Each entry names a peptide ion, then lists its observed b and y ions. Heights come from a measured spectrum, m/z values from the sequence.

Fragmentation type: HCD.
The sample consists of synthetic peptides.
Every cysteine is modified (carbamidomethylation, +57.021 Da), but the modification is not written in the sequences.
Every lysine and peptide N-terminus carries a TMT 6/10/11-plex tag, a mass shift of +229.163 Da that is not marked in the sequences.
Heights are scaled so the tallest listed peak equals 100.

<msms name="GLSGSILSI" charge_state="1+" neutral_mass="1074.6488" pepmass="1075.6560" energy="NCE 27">
<msms>
<pt Mz="287.192" h="5" assignment="b1"/>
<pt Mz="400.276" h="21" assignment="b2"/>
<pt Mz="487.308" h="19" assignment="b3"/>
<pt Mz="544.329" h="10" assignment="b4"/>
<pt Mz="631.361" h="39" assignment="b5"/>
<pt Mz="744.445" h="82" assignment="b6"/>
<pt Mz="857.529" h="100" assignment="b7"/>
<pt Mz="944.561" h="53" assignment="b8"/>
</msms>
</msms>

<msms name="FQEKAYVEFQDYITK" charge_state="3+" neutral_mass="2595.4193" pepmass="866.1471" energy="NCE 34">
<msms>
<pt Mz="376.276" h="38" assignment="y1"/>
<pt Mz="377.239" h="14" assignment="b1"/>
<pt Mz="477.323" h="76" assignment="y2"/>
<pt Mz="496.302" h="18" assignment="b4 2+"/>
<pt Mz="505.297" h="9" assignment="b2"/>
<pt Mz="531.821" h="35" assignment="b5 2+"/>
<pt Mz="590.407" h="41" assignment="y3"/>
<pt Mz="613.353" h="71" assignment="b6 2+"/>
<pt Mz="634.340" h="10" assignment="b3"/>
<pt Mz="662.887" h="57" assignment="b7 2+"/>
<pt Mz="727.408" h="100" assignment="b8 2+"/>
<pt Mz="753.471" h="53" assignment="y4"/>
<pt Mz="800.942" h="36" assignment="b9 2+"/>
<pt Mz="864.972" h="27" assignment="b10 2+"/>
<pt Mz="868.498" h="33" assignment="y5"/>
<pt Mz="922.485" h="76" assignment="b11 2+"/>
<pt Mz="982.051" h="3" assignment="y12 2+"/>
<pt Mz="991.598" h="3" assignment="b4"/>
<pt Mz="996.556" h="13" assignment="y6"/>
<pt Mz="1004.017" h="18" assignment="b12 2+"/>
<pt Mz="1046.572" h="3" assignment="y13 2+"/>
<pt Mz="1060.559" h="8" assignment="b13 2+"/>
<pt Mz="1062.635" h="4" assignment="b5"/>
<pt Mz="1110.601" h="3" assignment="y14 2+"/>
<pt Mz="1111.083" h="5" assignment="b14 2+"/>
<pt Mz="1143.625" h="11" assignment="y7"/>
<pt Mz="1225.698" h="4" assignment="b6"/>
<pt Mz="1272.667" h="8" assignment="y8"/>
<pt Mz="1324.767" h="3" assignment="b7"/>
<pt Mz="1371.736" h="4" assignment="y9"/>
<pt Mz="1453.809" h="3" assignment="b8"/>
<pt Mz="1534.799" h="1" assignment="y10"/>
</msms>
</msms>

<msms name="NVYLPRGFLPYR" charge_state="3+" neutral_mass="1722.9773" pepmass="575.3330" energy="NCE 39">
<msms>
<pt Mz="175.119" h="100" assignment="y1"/>
<pt Mz="218.121" h="2" assignment="y3 2+"/>
<pt Mz="338.182" h="3" assignment="y2"/>
<pt Mz="344.213" h="25" assignment="b1"/>
<pt Mz="435.235" h="26" assignment="y3"/>
<pt Mz="443.282" h="75" assignment="b2"/>
<pt Mz="486.795" h="17" assignment="b6 2+"/>
<pt Mz="503.285" h="14" assignment="y8 2+"/>
<pt Mz="515.306" h="6" assignment="b7 2+"/>
<pt Mz="548.319" h="9" assignment="y4"/>
<pt Mz="559.827" h="6" assignment="y9 2+"/>
<pt Mz="588.840" h="51" assignment="b8 2+"/>
<pt Mz="606.345" h="79" assignment="b3"/>
<pt Mz="641.359" h="11" assignment="y10 2+"/>
<pt Mz="645.382" h="90" assignment="b9 2+"/>
<pt Mz="690.893" h="11" assignment="y11 2+"/>
<pt Mz="693.908" h="14" assignment="b10 2+"/>
<pt Mz="695.388" h="5" assignment="y5"/>
<pt Mz="719.429" h="35" assignment="b4"/>
<pt Mz="752.409" h="32" assignment="y6"/>
<pt Mz="775.440" h="23" assignment="b11 2+"/>
<pt Mz="1005.563" h="1" assignment="y8"/>
</msms>
</msms>

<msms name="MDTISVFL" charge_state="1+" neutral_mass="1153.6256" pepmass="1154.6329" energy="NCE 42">
<msms>
<pt Mz="279.170" h="1" assignment="y2"/>
<pt Mz="361.211" h="18" assignment="b1"/>
<pt Mz="378.239" h="3" assignment="y3"/>
<pt Mz="476.238" h="100" assignment="b2"/>
<pt Mz="577.285" h="46" assignment="b3"/>
<pt Mz="690.369" h="14" assignment="b4"/>
<pt Mz="777.401" h="10" assignment="b5"/>
</msms>
</msms>

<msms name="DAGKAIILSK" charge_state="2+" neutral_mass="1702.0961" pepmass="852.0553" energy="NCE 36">
<msms>
<pt Mz="345.197" h="15" assignment="b1"/>
<pt Mz="376.276" h="35" assignment="y1"/>
<pt Mz="416.234" h="6" assignment="b2"/>
<pt Mz="463.308" h="34" assignment="y2"/>
<pt Mz="473.256" h="4" assignment="b3"/>
<pt Mz="507.821" h="8" assignment="b6 2+"/>
<pt Mz="564.363" h="14" assignment="b7 2+"/>
<pt Mz="576.392" h="25" assignment="y3"/>
<pt Mz="615.931" h="4" assignment="y7 2+"/>
<pt Mz="620.905" h="11" assignment="b8 2+"/>
<pt Mz="644.442" h="13" assignment="y8 2+"/>
<pt Mz="664.421" h="3" assignment="b9 2+"/>
<pt Mz="679.960" h="100" assignment="y9 2+"/>
<pt Mz="689.476" h="27" assignment="y4"/>
<pt Mz="802.560" h="17" assignment="y5"/>
<pt Mz="830.514" h="21" assignment="b4"/>
<pt Mz="873.597" h="17" assignment="y6"/>
<pt Mz="901.551" h="25" assignment="b5"/>
<pt Mz="1014.635" h="34" assignment="b6"/>
<pt Mz="1127.719" h="31" assignment="b7"/>
<pt Mz="1240.803" h="22" assignment="b8"/>
<pt Mz="1287.876" h="6" assignment="y8"/>
<pt Mz="1327.835" h="8" assignment="b9"/>
<pt Mz="1358.914" h="10" assignment="y9"/>
</msms>
</msms>

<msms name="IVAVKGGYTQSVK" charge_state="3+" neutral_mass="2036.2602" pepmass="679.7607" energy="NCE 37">
<msms>
<pt Mz="343.254" h="100" assignment="b1"/>
<pt Mz="376.276" h="89" assignment="y1"/>
<pt Mz="442.323" h="55" assignment="b2"/>
<pt Mz="475.344" h="24" assignment="y2"/>
<pt Mz="485.347" h="30" assignment="b5 2+"/>
<pt Mz="513.360" h="48" assignment="b3"/>
<pt Mz="513.857" h="11" assignment="b6 2+"/>
<pt Mz="542.368" h="22" assignment="b7 2+"/>
<pt Mz="562.376" h="37" assignment="y3"/>
<pt Mz="612.428" h="25" assignment="b4"/>
<pt Mz="623.900" h="24" assignment="b8 2+"/>
<pt Mz="674.424" h="52" assignment="b9 2+"/>
<pt Mz="690.435" h="22" assignment="y4"/>
<pt Mz="713.427" h="25" assignment="y9 2+"/>
<pt Mz="738.453" h="25" assignment="b10 2+"/>
<pt Mz="762.961" h="17" assignment="y10 2+"/>
<pt Mz="781.969" h="27" assignment="b11 2+"/>
<pt Mz="791.482" h="24" assignment="y5"/>
<pt Mz="798.480" h="37" assignment="y11 2+"/>
<pt Mz="831.503" h="8" assignment="b12 2+"/>
<pt Mz="848.014" h="59" assignment="y12 2+"/>
<pt Mz="954.546" h="6" assignment="y6"/>
<pt Mz="969.686" h="4" assignment="b5"/>
<pt Mz="1011.567" h="6" assignment="y7"/>
<pt Mz="1068.589" h="23" assignment="y8"/>
<pt Mz="1083.729" h="2" assignment="b7"/>
<pt Mz="1246.792" h="1" assignment="b8"/>
</msms>
</msms>

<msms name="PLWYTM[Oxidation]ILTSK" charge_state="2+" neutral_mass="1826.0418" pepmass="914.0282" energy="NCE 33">
<msms>
<pt Mz="327.223" h="3" assignment="b1"/>
<pt Mz="376.276" h="40" assignment="y1"/>
<pt Mz="440.307" h="100" assignment="b2"/>
<pt Mz="463.308" h="47" assignment="y2"/>
<pt Mz="564.355" h="54" assignment="y3"/>
<pt Mz="626.386" h="79" assignment="b3"/>
<pt Mz="677.440" h="44" assignment="y4"/>
<pt Mz="789.450" h="47" assignment="b4"/>
<pt Mz="790.524" h="22" assignment="y5"/>
<pt Mz="890.497" h="29" assignment="b5"/>
<pt Mz="937.559" h="7" assignment="y6"/>
<pt Mz="1037.533" h="10" assignment="b6"/>
<pt Mz="1038.607" h="15" assignment="y7"/>
<pt Mz="1150.617" h="9" assignment="b7"/>
<pt Mz="1201.670" h="16" assignment="y8"/>
<pt Mz="1263.701" h="7" assignment="b8"/>
<pt Mz="1364.749" h="5" assignment="b9"/>
<pt Mz="1387.749" h="11" assignment="y9"/>
</msms>
</msms>

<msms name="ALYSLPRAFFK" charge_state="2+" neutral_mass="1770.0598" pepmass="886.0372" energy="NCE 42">
<msms>
<pt Mz="301.207" h="100" assignment="b1"/>
<pt Mz="376.276" h="38" assignment="y1"/>
<pt Mz="414.291" h="67" assignment="b2"/>
<pt Mz="497.805" h="6" assignment="y6 2+"/>
<pt Mz="515.816" h="3" assignment="b7 2+"/>
<pt Mz="523.344" h="22" assignment="y2"/>
<pt Mz="554.347" h="2" assignment="y7 2+"/>
<pt Mz="577.355" h="49" assignment="b3"/>
<pt Mz="624.869" h="1" assignment="b9 2+"/>
<pt Mz="664.387" h="70" assignment="b4"/>
<pt Mz="670.413" h="13" assignment="y3"/>
<pt Mz="741.450" h="18" assignment="y4"/>
<pt Mz="777.471" h="33" assignment="b5"/>
<pt Mz="994.604" h="13" assignment="y6"/>
<pt Mz="1030.625" h="4" assignment="b7"/>
<pt Mz="1107.688" h="5" assignment="y7"/>
<pt Mz="1194.720" h="7" assignment="y8"/>
<pt Mz="1357.783" h="7" assignment="y9"/>
<pt Mz="1395.799" h="2" assignment="b10"/>
<pt Mz="1470.867" h="6" assignment="y10"/>
</msms>
</msms>

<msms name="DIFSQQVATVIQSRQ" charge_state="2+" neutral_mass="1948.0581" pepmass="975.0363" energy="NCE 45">
<msms>
<pt Mz="147.076" h="6" assignment="y1"/>
<pt Mz="303.178" h="4" assignment="y2"/>
<pt Mz="345.197" h="100" assignment="b1"/>
<pt Mz="390.210" h="6" assignment="y3"/>
<pt Mz="458.281" h="31" assignment="b2"/>
<pt Mz="518.268" h="3" assignment="y4"/>
<pt Mz="605.350" h="22" assignment="b3"/>
<pt Mz="631.352" h="4" assignment="y5"/>
<pt Mz="692.382" h="11" assignment="b4"/>
<pt Mz="730.421" h="2" assignment="y6"/>
<pt Mz="820.440" h="11" assignment="b5"/>
<pt Mz="831.468" h="3" assignment="y7"/>
<pt Mz="902.505" h="4" assignment="y8"/>
<pt Mz="948.499" h="14" assignment="b6"/>
<pt Mz="1001.574" h="4" assignment="y9"/>
<pt Mz="1047.567" h="4" assignment="b7"/>
<pt Mz="1118.604" h="2" assignment="b8"/>
<pt Mz="1129.632" h="3" assignment="y10"/>
<pt Mz="1257.691" h="1" assignment="y11"/>
<pt Mz="1344.723" h="2" assignment="y12"/>
<pt Mz="1491.791" h="2" assignment="y13"/>
<pt Mz="1604.875" h="2" assignment="y14"/>
</msms>
</msms>

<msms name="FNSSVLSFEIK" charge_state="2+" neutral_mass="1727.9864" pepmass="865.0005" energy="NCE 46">
<msms>
<pt Mz="376.276" h="75" assignment="y1"/>
<pt Mz="377.239" h="63" assignment="b1"/>
<pt Mz="489.360" h="34" assignment="y2"/>
<pt Mz="491.282" h="55" assignment="b2"/>
<pt Mz="578.314" h="55" assignment="b3"/>
<pt Mz="618.402" h="11" assignment="y3"/>
<pt Mz="665.346" h="100" assignment="b4"/>
<pt Mz="764.414" h="44" assignment="b5"/>
<pt Mz="852.503" h="9" assignment="y5"/>
<pt Mz="877.498" h="21" assignment="b6"/>
<pt Mz="964.530" h="12" assignment="b7"/>
<pt Mz="965.587" h="6" assignment="y6"/>
<pt Mz="1111.599" h="1" assignment="b8"/>
<pt Mz="1240.641" h="3" assignment="b9"/>
</msms>
</msms>

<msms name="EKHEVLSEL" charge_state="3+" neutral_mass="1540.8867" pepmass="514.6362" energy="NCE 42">
<msms>
<pt Mz="132.102" h="12" assignment="y1"/>
<pt Mz="358.739" h="11" assignment="b2 2+"/>
<pt Mz="359.213" h="1" assignment="b1"/>
<pt Mz="427.268" h="51" assignment="b3 2+"/>
<pt Mz="491.790" h="100" assignment="b4 2+"/>
<pt Mz="541.324" h="29" assignment="b5 2+"/>
<pt Mz="597.866" h="7" assignment="b6 2+"/>
<pt Mz="641.382" h="3" assignment="b7 2+"/>
<pt Mz="716.471" h="1" assignment="b2"/>
</msms>
</msms>

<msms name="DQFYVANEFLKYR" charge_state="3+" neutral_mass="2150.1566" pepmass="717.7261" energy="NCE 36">
<msms>
<pt Mz="175.119" h="83" assignment="y1"/>
<pt Mz="338.182" h="25" assignment="y2"/>
<pt Mz="345.197" h="100" assignment="b1"/>
<pt Mz="348.224" h="8" assignment="y3 2+"/>
<pt Mz="404.766" h="12" assignment="y4 2+"/>
<pt Mz="473.256" h="68" assignment="b2"/>
<pt Mz="478.300" h="88" assignment="y5 2+"/>
<pt Mz="542.821" h="11" assignment="y6 2+"/>
<pt Mz="599.843" h="15" assignment="y7 2+"/>
<pt Mz="620.324" h="100" assignment="b3"/>
<pt Mz="635.361" h="24" assignment="y8 2+"/>
<pt Mz="684.896" h="15" assignment="y9 2+"/>
<pt Mz="695.440" h="12" assignment="y3"/>
<pt Mz="766.427" h="19" assignment="y10 2+"/>
<pt Mz="783.387" h="76" assignment="b4"/>
<pt Mz="808.524" h="11" assignment="y4"/>
<pt Mz="839.961" h="14" assignment="y11 2+"/>
<pt Mz="882.456" h="34" assignment="b5"/>
<pt Mz="903.991" h="19" assignment="y12 2+"/>
<pt Mz="907.498" h="12" assignment="b11 2+"/>
<pt Mz="953.493" h="21" assignment="b6"/>
<pt Mz="955.593" h="14" assignment="y5"/>
<pt Mz="989.030" h="20" assignment="b12 2+"/>
<pt Mz="1067.536" h="8" assignment="b7"/>
<pt Mz="1084.635" h="5" assignment="y6"/>
<pt Mz="1196.578" h="6" assignment="b8"/>
<pt Mz="1198.678" h="7" assignment="y7"/>
<pt Mz="1269.715" h="8" assignment="y8"/>
<pt Mz="1368.784" h="1" assignment="y9"/>
</msms>
</msms>